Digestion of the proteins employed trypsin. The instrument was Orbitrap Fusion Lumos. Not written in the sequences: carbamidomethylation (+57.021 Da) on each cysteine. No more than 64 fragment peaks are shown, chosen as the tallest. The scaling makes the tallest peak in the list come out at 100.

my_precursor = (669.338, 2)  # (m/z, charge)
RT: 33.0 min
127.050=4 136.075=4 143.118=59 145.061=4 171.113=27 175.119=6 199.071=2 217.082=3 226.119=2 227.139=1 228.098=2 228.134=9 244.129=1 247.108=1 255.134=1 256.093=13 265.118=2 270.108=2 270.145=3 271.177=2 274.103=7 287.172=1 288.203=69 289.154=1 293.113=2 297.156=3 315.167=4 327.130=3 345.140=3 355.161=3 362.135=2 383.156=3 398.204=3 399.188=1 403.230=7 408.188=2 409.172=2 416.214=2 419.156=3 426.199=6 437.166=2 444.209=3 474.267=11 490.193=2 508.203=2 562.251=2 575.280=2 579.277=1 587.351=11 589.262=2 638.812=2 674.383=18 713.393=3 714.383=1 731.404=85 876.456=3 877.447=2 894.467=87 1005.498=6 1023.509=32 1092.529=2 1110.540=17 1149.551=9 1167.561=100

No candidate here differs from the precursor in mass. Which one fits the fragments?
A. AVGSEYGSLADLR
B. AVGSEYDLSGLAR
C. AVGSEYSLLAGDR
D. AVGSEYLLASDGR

AVGSEYGSLADLR, candidate A. Matched b and y fragment ions: 15 for A, 11 for B, 10 for C and 10 for D.

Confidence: 0.99
Assigned peaks:
mz,ion
127.050,int. GS-H2O
136.075,immonium Y
143.118,a2
145.061,int. GS
171.113,b2
175.119,y1
199.071,int. SE-H2O
217.082,int. SE
226.119,int. VGS-H2O
228.134,b3
244.129,int. VGS
256.093,int. GSE-H2O
265.118,int. EY-CO
271.177,y2-NH3
274.103,int. GSE
287.172,a4
288.203,y2
293.113,int. EY
297.156,b4-H2O
315.167,b4
403.230,y3
416.214,a5
426.199,b5-H2O
437.166,int. GSEY
444.209,b5
474.267,y4
575.280,y11-H2O²⁺
587.351,y5
589.262,b6-H2O
674.383,y6
713.393,y7-H2O
714.383,y7-NH3
731.404,y7
876.456,y8-H2O
877.447,y8-NH3
894.467,y8
1005.498,y9-H2O
1023.509,y9
1092.529,y10-H2O
1110.540,y10
1149.551,y11-H2O
1167.561,y11